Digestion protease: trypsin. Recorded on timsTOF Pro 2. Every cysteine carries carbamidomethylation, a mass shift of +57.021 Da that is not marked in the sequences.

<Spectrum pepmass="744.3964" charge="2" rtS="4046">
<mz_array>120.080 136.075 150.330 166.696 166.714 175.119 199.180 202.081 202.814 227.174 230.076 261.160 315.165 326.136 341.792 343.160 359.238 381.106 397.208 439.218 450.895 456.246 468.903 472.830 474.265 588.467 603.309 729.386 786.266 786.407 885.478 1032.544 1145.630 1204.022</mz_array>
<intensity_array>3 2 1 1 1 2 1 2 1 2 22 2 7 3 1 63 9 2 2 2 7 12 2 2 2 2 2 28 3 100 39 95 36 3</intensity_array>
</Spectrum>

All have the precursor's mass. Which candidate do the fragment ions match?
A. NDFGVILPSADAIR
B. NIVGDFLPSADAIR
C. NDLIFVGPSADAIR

NDLIFVGPSADAIR, option C. The matched b and y ions number 5 for A, 4 for B and 12 for C.

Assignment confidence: 0.99
Labelled peaks: y8 786.407, y10 1032.544, b3 343.160, y9 885.478, y11 1145.630, y7 729.386, b2 230.076, b4 456.246, y3 359.238, a3 315.165, b3-NH3 326.136, F immonium 120.080, y1 175.119, b5 603.309, b4-NH3 439.218, y4 474.265, internal LI 227.174, internal IF 261.160, a2 202.081, internal LI-CO 199.180